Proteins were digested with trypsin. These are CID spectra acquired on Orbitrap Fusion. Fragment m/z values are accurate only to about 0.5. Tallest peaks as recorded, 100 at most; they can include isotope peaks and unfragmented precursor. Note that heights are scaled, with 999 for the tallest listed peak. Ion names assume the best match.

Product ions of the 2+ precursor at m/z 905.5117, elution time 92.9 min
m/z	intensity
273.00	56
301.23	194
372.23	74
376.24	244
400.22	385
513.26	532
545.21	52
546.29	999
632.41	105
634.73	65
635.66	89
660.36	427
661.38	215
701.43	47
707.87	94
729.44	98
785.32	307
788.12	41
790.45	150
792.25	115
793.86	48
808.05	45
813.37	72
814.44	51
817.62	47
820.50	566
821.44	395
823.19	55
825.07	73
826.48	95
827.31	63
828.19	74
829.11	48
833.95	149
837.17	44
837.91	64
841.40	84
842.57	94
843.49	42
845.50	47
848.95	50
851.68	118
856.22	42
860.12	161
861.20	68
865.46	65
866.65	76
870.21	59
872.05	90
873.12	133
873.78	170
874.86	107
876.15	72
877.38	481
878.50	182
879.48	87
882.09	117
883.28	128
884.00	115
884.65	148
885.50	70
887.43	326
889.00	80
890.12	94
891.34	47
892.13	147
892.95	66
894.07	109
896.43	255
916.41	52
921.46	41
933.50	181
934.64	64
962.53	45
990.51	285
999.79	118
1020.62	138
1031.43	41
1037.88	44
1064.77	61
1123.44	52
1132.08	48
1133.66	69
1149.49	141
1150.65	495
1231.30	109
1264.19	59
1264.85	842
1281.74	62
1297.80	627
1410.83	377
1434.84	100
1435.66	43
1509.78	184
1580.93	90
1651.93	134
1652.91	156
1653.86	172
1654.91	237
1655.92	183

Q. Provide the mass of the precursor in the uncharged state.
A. In daltons, 1809.009, from (m/z − 1.00728) × 2.

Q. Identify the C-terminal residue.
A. Lysine, symbol K.

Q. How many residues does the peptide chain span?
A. 11 residues.

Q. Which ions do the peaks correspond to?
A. y1+ +K(+229.16) 376.24; y2+ +K(+42.01) 546.29; y4+ +ED 790.45; y5+ +S 877.38; y6+ +L 990.51; y7+ +C(+57.02) 1150.65; y8+ +F 1297.80; y9+ +L 1410.83; y10+ +V 1509.78; b1+ +(+229.16)-A 301.23; b2+ +V 400.22; b3+ +L 513.26; b4+ +F 660.36; b5+ +C(+57.02) 820.50; b6+ +L 933.50; b7+ +S 1020.62; b8+ +E 1149.49; b9+ +D 1264.85; b10+ +K(+42.01) 1434.84; y7-NH3+ 1133.66; a2+ 372.23; a4+ 632.41; p-H2O++ 896.43; y5+ M+1 878.50; b6+ M+1 934.64; b10+ M+1 1435.66

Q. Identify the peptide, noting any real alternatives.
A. (+229.16)-AVLFC(+57.02)LSEDK(+42.01)K(+229.16) - almost certain, 99%

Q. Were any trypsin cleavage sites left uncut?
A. The peptide contains none.

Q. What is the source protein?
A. Cofilin-1 (CFL1, P23528), residues 35 to 45.

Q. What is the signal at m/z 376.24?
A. For m/z 376.24, the assignment is y1+: the last residue (K), charge 1+.